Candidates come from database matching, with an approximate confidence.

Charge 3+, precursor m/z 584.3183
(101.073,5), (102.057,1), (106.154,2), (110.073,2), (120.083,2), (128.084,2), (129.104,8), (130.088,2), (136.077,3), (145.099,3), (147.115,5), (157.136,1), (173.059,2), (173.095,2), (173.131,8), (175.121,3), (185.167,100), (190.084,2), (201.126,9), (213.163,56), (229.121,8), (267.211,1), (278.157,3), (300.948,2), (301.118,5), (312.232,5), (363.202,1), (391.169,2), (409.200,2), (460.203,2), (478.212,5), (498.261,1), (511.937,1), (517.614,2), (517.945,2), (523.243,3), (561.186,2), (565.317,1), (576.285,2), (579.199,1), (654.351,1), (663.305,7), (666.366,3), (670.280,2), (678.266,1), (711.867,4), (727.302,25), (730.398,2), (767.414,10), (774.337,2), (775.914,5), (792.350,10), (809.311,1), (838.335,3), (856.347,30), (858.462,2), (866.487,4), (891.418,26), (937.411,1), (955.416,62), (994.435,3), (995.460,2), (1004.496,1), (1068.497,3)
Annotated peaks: 175.121 -> y1 +R; 730.398 -> y6; 498.261 -> y8(2+) +HQ; 654.351 -> y11(2+) +ALQ; 711.867 -> y12(2+) +D; 775.914 -> y13(2+) +K; 517.614 -> y13(3+); 201.126 -> b2 +SI; 173.131 -> a2; 101.073 -> Imm-Q; 110.073 -> Imm-H; 517.945 -> y13(3+) M+1
Proposed peptide: SIKDALQHQNNVLDR, high
Modified residues: none; Formula: C73H123N25O25; Error: +11.9 ppm; Bonds covered: 6 of 14; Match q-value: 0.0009; From protein: Deoxynucleoside kinase (RAK27_08135, A0AAW9JTM2); Residues: 70-84; Species: Carnobacterium maltaromaticum; Observed mass: 1749.933 Da; Residues whose order the peaks leave open: S1-I2, A5-Q7, H8-Q9, N10-D14
Apparently also in the isolation window: VIVEGM(ox)NMMK (2+), giving 147.115 -> y1; 213.163 -> b2; 278.157 -> y2; 312.232 -> b3; 409.200 -> y3; 523.243 -> y4; 670.280 -> y5; 727.302 -> y6; 856.347 -> y7; 955.416 -> y8; 1068.497 -> y9

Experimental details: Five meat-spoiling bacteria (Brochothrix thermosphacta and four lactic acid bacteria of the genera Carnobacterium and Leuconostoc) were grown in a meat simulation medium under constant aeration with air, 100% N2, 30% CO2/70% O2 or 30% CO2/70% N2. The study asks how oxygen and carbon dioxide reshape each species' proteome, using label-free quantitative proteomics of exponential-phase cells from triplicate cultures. The sample: material: bacterial cells; medium: meat simulation medium; time: exponential growth phase. Protein digestion was performed with trypsin. Tandem mass spectra were obtained on Q Exactive HF-X by means of HCD fragmentation.